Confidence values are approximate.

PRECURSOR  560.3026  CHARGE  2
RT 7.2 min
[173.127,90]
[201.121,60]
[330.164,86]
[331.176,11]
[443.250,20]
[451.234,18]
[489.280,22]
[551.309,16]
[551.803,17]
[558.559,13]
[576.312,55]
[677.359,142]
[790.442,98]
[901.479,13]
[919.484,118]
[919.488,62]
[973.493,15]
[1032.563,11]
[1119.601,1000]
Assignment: SIEITSGERK
Confidence: 99%
Could also be: n/a
Modified residues: none; Chemical formula: C46H82N14O18; Explained intensity: 94%; Bonds covered: 7 of 9; Stretches of unproven order: G7-R9
Identified fragments:
173.127  a2
201.121  b2
330.164  b3
443.250  b4
451.234  y8-H2O 2+
489.280  y4
576.312  y5
677.359  y6
790.442  y7
901.479  y8-H2O
919.484  y8
973.493  b9
1032.563  y9
1119.601  prec

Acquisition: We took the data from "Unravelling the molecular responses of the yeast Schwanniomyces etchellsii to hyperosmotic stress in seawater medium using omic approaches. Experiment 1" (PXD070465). The sample: organism: Schwanniomyces etchellsii; strain: CECT 11406; material: yeast cells. The sample was digested using trypsin. The mass spectrometer used for acquisition was TripleTOF 6600+.